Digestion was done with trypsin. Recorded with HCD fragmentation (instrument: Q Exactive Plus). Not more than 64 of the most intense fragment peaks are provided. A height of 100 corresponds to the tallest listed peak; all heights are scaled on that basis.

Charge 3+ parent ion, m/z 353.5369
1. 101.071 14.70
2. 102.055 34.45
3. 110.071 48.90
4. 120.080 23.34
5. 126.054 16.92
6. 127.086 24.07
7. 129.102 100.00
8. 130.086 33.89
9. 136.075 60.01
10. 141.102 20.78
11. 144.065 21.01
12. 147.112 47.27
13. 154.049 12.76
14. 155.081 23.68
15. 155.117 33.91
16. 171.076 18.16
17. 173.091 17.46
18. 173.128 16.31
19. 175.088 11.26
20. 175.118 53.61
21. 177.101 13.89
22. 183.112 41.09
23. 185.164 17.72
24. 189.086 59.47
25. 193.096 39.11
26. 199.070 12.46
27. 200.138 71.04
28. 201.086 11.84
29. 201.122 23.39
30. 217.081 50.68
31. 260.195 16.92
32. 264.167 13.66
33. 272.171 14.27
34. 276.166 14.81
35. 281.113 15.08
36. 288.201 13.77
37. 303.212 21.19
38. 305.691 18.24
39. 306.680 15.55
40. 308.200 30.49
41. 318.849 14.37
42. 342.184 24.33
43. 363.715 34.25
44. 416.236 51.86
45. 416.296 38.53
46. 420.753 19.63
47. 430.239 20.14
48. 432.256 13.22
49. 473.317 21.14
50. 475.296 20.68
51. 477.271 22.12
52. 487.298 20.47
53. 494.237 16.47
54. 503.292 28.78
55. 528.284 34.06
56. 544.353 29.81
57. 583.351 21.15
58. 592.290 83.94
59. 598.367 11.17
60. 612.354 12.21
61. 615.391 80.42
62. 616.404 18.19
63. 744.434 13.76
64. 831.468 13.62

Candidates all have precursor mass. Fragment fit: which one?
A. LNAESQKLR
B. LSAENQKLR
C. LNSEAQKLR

LNSEAQKLR (C). Ion types: b and y; matched: 6 for A, 5 for B and 9 for C.

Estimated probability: 99%
Matched peaks: imm Q = 101.071 | imm E = 102.055 | y_1 = 175.118 | a_2 = 200.138 | y_4-17^2 = 264.167 | y_2 = 288.201 | y_5^2 = 308.200 | y_6-18^2 = 363.715 | y_7^2 = 416.236 | y_3 = 416.296 | y_4 = 544.353 | y_5-17 = 598.367 | y_5 = 615.391 | y_6 = 744.434 | y_7 = 831.468